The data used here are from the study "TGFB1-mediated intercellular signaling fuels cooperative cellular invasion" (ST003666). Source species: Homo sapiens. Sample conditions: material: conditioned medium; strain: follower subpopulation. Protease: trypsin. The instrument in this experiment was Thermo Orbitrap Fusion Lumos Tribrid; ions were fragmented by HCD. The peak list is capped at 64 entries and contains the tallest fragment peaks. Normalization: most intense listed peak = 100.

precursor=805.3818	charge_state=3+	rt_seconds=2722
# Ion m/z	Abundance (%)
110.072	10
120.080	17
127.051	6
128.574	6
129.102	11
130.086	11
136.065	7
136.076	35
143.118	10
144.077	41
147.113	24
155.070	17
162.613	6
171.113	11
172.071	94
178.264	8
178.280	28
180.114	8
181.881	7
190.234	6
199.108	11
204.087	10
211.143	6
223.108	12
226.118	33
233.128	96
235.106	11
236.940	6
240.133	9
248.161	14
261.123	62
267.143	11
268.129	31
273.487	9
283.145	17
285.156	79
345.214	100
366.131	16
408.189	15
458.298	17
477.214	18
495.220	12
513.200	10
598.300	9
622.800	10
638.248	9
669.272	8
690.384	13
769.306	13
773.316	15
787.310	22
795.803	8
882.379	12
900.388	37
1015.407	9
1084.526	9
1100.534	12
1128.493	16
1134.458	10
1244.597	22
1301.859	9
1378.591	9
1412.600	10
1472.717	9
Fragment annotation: 147.113 (y1), 248.161 (y2), 345.214 (y3), 458.298 (y4), 690.384 (y6), 1100.534 (y10), 1244.597 (y12), 622.800 (y12²⁺), 1472.717 (y14), 172.071 (b2), 285.156 (b3), 129.102 (y1-H2O), 130.086 (y1-NH3), 267.143 (b3-H2O), 268.129 (b3-NH3), 144.077 (a2), 143.118 (internal-GL-CO), 171.113 (internal-GL), 199.108 (internal-PT), 211.143 (internal-LP), 233.128 (internal-PY-CO), 235.106 (internal-FS), 261.123 (internal-PY), 366.131 (internal-SYD), 408.189 (internal-PYF), 495.220 (internal-PYFS), 513.200 (internal-FSYD), 773.316 (internal-PYFSYD), 110.072 (immonium H), 120.080 (immonium F), 136.076 (immonium Y)
Sequence: NGLPYFSYDLGSGDTHTMIPTK (very likely, 90%)
Molecular formula: C108H160N26O35S
Theoretical neutral mass: 2413.1260 Da
Precursor error: -1.0 ppm
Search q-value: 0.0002
Neutral mass: 2413.124 Da
Stretches of unproven order: N1-G2, P4-Y8, D9-L10, G11-S12, G13-H16, T17-M18